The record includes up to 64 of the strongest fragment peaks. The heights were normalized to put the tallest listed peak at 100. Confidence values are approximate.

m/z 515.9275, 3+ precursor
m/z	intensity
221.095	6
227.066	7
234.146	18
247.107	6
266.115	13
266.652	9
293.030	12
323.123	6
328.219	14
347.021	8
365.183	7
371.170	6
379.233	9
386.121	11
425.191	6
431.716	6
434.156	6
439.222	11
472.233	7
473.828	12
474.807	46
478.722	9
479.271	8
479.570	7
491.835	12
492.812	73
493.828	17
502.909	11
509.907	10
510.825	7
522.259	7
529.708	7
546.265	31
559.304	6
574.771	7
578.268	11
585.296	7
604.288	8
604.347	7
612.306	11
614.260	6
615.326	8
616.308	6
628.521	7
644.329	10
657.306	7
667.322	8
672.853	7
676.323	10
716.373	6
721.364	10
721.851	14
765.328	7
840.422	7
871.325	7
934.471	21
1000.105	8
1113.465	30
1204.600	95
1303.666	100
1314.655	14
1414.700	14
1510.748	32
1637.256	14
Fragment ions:
234.146 → y2+ +SK
365.183 → y3+ +M
546.265 → y9++
1204.600 → y10+ +I
1303.666 → y11+ +V
716.373 → y12++ +Q
1414.700 → y12-NH3+
Call: NQVITRQEPDMSK
Probability: 98%
Molecular formula: C63H108N20O23S
Intensity explained: 29%
Protein's organism: Saccharomyces cerevisiae
Precursor neutral mass: 1544.761 Da
Stretches of unproven order: T5-D10, S12-K13

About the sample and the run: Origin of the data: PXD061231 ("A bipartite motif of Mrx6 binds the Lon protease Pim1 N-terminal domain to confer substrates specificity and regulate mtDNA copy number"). Source species: Saccharomyces cerevisiae. Conditions of this sample: material: mitochondria. The enzyme used for digestion was trypsin. Instrument for these spectra: impact II. Fragments with a clear isotope pattern were recalculated as singly charged ions.